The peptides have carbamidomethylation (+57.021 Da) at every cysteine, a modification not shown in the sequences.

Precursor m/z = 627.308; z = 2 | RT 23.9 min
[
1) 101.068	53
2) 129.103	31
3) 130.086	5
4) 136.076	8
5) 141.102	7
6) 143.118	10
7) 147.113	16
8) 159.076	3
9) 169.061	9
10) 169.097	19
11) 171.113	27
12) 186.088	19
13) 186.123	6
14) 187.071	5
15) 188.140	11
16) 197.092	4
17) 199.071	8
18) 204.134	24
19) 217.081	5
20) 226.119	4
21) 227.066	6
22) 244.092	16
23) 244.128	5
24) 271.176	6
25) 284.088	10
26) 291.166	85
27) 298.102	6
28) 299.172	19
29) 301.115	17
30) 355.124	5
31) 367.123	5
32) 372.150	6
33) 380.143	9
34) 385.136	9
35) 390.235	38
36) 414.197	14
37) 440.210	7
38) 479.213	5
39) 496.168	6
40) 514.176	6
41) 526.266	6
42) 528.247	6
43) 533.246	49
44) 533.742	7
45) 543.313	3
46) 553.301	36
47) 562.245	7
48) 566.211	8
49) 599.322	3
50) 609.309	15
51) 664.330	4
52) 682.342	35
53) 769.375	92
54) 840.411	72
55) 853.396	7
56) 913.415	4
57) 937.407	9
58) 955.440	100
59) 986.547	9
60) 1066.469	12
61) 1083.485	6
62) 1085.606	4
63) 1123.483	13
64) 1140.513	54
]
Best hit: LGQDASEYVSGK
Posterior probability: 90%
Mods: none; Formula: C53H84N14O21; Explained intensity: 78%; Order not shown by the fragments: none
Annotated peaks: y1-H2O = 129.103 | y1-NH3 = 130.086 | immonium Y = 136.076 | a2 = 143.118 | y1 = 147.113 | int. AS = 159.076 | b2 = 171.113 | int. GQ = 186.088 | y2-H2O = 186.123 | int. DA = 187.071 | int. SE-H2O = 199.071 | y2 = 204.134 | int. SE = 217.081 | int. VSG-H2O = 226.119 | int. QD = 244.092 | int. VSG = 244.128 | a3 = 271.176 | y3 = 291.166 | b3 = 299.172 | int. GQD = 301.115 | int. GQDA = 372.150 | int. SEY = 380.143 | y4 = 390.235 | b4 = 414.197 | int. SEYV = 479.213 | y10-H2O++ = 533.246 | y10-NH3++ = 533.742 | y5 = 553.301 | y11-NH3++ = 562.245 | y6-H2O = 664.330 | y6 = 682.342 | y7 = 769.375 | y8 = 840.411 | y9 = 955.440 | y10-NH3 = 1066.469 | y11-NH3 = 1123.483 | y11 = 1140.513

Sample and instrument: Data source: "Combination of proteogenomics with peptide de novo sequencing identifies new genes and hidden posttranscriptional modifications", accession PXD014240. Source organism: Sordaria macrospora. Sample conditions: strain: R19027 (wild type); genotype: wild type; genome: PRJNA391581; material: mycelium; time: 7 days; medium: BMM liquid medium; method: trypsin digestion, pH 8. Proteins were subjected to digestion with trypsin.